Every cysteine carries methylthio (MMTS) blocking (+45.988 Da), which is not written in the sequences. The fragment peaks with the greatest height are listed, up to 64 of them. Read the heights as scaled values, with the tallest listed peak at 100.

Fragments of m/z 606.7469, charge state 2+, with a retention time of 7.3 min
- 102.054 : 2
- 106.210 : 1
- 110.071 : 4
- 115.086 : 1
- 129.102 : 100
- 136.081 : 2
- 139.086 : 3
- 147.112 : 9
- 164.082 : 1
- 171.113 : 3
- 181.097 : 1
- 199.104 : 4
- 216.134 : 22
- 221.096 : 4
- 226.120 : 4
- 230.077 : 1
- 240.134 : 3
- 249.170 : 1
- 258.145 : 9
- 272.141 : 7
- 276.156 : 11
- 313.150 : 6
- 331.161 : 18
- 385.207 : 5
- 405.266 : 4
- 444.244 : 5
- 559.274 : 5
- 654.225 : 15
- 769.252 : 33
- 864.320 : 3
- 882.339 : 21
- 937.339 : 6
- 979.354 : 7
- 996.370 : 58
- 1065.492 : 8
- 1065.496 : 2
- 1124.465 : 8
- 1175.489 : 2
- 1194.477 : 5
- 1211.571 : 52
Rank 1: SKDLN[Deamidated]NCDEK (near certain)
PTMs: deamidation on N5
Formula: C46H77N13O21S2
Calculated monoisotopic mass: 1211.4798 Da
Intensity explained: 60%
Backbone bonds with an ion: 6 of 9
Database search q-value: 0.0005
Precursor neutral mass: 1211.479 Da
Residues whose order the peaks leave open: S1-K2, N6-D8
Assignments: 102.054 (imm. E), 129.102 (y1-H2O+), 147.112 (y1+), 199.104 (b2-NH3+), 216.134 (b2+), 258.145 (y2-H2O+), 276.156 (y2+), 313.150 (b3-H2O+), 331.161 (b3+), 444.244 (b4+), 559.274 (b5+), 654.225 (y5+), 769.252 (y6+), 864.320 (y7-H2O+), 882.339 (y7+), 937.339 (b8+), 979.354 (y8-H2O+)

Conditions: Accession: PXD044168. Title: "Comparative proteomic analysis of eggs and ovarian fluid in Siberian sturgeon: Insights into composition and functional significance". The biological material was derived from Acipenser baerii. Digested with trypsin. The spectra were recorded on Orbitrap Exploris 480.